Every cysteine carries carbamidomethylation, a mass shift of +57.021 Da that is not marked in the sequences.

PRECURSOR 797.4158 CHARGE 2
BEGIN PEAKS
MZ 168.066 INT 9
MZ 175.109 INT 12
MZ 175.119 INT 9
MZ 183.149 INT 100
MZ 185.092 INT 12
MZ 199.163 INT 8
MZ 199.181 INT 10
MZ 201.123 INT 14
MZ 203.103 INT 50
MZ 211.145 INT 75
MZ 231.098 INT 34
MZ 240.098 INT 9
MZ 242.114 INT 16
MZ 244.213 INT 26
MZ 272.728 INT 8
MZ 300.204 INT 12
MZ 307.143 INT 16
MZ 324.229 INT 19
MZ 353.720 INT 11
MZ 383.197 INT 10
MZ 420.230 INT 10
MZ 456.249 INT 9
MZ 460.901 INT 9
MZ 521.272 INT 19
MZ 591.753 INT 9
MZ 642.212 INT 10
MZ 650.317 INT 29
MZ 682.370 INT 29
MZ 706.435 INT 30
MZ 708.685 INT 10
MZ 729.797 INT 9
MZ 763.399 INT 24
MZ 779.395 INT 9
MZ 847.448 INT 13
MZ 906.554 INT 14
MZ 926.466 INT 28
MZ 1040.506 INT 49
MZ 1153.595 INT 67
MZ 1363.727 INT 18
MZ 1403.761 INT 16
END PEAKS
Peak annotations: y2 +CK 307.143, y3 +L 420.230, y4 +T 521.272, y5 +E 650.317, y6 +I 763.399, y7 +Y 926.466, y8 +N 1040.506, y9 +L 1153.595, y11 +PI 1363.727, y11^2 682.370, b2 +TE 231.098, a2 203.103, int. PI-28 183.149, int. PI 211.145, int. PIL 324.229
Best candidate: TEPILNYIETLCK (99%)
Chemical formula: C71H116N16O23S
Monoisotopic mass: 1592.8120 Da
Mass error: +3.2 ppm
Intensity explained: 65%
Backbone bonds with an ion: 9 of 12
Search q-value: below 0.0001
Protein match: Uncharacterized protein (EHI_013240, C4LX90)
Position in protein: 303-315
Taxon: Entamoeba histolytica
Observed mass: 1592.817 Da

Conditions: Sampled organism(s): Entamoeba histolytica HM-1:IMSS. Sample details: strain: HM-1:IMSS; material: trophozoites; genotype: HA-EhRacM overexpression; treatment: DSP crosslinking; medium: BIS medium; extract: anti-HA co-immunoprecipitation eluate. The protease used was trypsin. These spectra were measured on Orbitrap Fusion Lumos.